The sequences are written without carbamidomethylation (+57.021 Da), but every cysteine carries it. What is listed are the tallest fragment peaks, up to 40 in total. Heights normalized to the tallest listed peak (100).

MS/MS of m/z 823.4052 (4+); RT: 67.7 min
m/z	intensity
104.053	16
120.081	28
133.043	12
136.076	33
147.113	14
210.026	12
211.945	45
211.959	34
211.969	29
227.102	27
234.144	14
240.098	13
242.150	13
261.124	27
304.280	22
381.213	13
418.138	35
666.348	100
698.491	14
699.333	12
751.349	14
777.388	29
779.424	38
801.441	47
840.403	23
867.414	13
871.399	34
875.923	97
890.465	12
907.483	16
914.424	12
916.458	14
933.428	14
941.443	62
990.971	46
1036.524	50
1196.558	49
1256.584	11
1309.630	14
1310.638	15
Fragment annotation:
147.113: y1 +K
234.144: y2 +S
381.213: y3 +F
666.348: y6 +GDL
779.424: y7 +L
907.483: y8 +Q
1036.524: y9 +E
1196.558: y10 +C
1309.630: y11 +I
242.150: b2 +LQ
699.333: b12++
840.403: b15++ +PQG
875.923: b16++ +A
941.443: b17++ +M
990.971: b18++ +V
890.465: y8-NH3
867.414: b16-NH3++
418.138: internal-CEQ
104.053: M immonium
120.081: F immonium
133.043: C(cam) immonium
1310.638: y11 M+1
Best match: LQQQLEEAEGRDPQGAMVICEQLGDLFSK with an M+1 precursor 0.90
Monoisotopic mass: 3288.5755 Da; Precursor neutral mass: 3289.592 Da (M+1 peak)

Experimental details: The analysed material came from Homo sapiens. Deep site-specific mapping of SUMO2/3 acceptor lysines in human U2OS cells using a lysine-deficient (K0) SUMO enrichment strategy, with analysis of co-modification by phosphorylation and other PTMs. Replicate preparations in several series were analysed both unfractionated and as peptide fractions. Sample conditions: strain: U2OS; material: cells; method: Q Exactive HF; fraction: F4. The protein sample was treated with trypsin for digestion. Ions fragmented via HCD.